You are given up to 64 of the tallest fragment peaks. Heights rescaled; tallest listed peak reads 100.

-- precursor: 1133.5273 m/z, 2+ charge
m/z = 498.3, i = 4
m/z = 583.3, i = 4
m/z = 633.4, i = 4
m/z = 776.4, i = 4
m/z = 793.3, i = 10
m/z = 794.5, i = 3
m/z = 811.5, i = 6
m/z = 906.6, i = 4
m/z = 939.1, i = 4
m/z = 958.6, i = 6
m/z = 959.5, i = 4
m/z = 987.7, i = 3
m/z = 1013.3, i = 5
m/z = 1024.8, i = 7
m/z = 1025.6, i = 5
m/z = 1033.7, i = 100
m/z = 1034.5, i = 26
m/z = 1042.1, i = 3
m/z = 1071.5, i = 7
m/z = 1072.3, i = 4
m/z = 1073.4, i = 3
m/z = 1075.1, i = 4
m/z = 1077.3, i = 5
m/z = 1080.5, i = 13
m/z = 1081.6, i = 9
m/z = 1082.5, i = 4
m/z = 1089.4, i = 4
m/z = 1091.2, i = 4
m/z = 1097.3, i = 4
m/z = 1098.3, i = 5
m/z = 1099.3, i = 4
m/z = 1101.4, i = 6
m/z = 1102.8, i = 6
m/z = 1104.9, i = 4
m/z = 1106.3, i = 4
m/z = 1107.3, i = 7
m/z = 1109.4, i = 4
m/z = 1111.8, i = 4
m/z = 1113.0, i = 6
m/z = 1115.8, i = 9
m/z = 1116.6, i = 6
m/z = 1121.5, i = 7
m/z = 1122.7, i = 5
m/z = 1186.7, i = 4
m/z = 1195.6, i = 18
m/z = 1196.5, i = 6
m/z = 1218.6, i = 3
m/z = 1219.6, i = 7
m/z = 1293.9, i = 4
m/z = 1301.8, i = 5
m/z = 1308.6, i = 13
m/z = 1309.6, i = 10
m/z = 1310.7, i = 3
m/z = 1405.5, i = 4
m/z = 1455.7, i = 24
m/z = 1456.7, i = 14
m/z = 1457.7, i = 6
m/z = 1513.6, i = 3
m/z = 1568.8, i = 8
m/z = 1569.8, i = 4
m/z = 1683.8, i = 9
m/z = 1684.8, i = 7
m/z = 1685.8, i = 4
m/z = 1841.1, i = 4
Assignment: LSPEGVDIFLDC[Propionamide]LC[Carbamidomethyl]GEDANK, 90%
Formula: C96H152N24O35S2; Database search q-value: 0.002; Precursor neutral mass: 2265.040 Da; Residues whose order the peaks leave open: L1-S2, P3-V6, G15-K20
Interpreted peaks:
* 1033.7 = y18++
* 1455.7 = y12+
* 1195.6 = y10+
* 1456.7 = y12+ iso1
* 1080.5 = y9+
* 1308.6 = y11+
* 793.3 = y7+
* 1309.6 = y11+ iso1
* 1683.8 = y14+
* 1081.6 = y9+ iso1
* 1568.8 = y13+
* 1684.8 = y14+ iso1
* 1196.5 = y10+ iso1
* 958.6 = b9+
* 811.5 = b8+
* 1569.8 = y13+ iso1
* 1186.7 = b11+
* 583.3 = b6+
* 906.6 = y8+
* 959.5 = b9+ iso1
* 633.4 = y6+
* 776.4 = y7-NH3+

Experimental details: Sample from Magallana gigas. Digest: trypsin. The spectra were recorded with CID fragmentation. The fragment scans are low resolution (about ±0.5 m/z).